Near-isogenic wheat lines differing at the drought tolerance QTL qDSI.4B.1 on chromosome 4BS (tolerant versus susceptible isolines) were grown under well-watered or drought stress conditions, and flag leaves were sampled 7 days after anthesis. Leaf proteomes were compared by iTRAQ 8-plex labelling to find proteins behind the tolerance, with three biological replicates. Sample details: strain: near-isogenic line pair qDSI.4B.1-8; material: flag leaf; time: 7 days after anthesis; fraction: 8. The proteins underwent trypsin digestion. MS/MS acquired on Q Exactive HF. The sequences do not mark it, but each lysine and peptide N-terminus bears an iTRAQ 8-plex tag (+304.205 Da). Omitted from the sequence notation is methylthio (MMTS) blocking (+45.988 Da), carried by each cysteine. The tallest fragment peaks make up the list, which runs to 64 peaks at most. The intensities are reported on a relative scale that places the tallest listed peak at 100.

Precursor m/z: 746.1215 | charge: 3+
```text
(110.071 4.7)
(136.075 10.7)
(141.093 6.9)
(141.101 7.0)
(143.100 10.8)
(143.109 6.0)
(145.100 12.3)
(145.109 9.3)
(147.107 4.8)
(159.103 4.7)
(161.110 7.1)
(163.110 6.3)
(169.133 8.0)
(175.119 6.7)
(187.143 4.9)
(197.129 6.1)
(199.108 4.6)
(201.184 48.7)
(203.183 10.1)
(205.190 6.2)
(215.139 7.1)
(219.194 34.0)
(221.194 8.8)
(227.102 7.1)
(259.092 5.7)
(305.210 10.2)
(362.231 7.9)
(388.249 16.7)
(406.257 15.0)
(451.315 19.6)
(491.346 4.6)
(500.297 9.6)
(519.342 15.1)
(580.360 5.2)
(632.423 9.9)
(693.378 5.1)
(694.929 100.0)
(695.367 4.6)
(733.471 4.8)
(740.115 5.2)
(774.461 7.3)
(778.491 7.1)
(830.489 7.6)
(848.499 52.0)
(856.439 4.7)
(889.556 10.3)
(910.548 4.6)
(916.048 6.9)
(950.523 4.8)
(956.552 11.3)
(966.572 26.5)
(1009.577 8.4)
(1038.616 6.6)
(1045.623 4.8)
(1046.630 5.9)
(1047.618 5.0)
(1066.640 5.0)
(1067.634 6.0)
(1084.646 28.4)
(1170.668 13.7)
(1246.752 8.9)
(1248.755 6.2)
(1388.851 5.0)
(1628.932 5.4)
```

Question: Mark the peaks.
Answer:
m/z 305.21: whole tag
m/z 388.25: y4-17^2
m/z 406.26: b1
m/z 451.32: y1
m/z 491.35: a2
m/z 500.30: PVFR internal
m/z 519.34: b2
m/z 580.36: y2
m/z 632.42: b3
m/z 694.93: y9^2
m/z 733.47: b4
m/z 740.12: p-18^3
m/z 830.49: b5-18
m/z 848.50: b5
m/z 889.56: y5
m/z 916.05: y13^2
m/z 1388.85: y9

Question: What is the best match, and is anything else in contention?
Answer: TLLTDPVFRPLVEK [99%]

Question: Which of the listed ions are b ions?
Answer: b1, b2, b3, b4 and b5.

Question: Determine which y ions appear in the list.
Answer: y1, y2, y5, y9 and y13.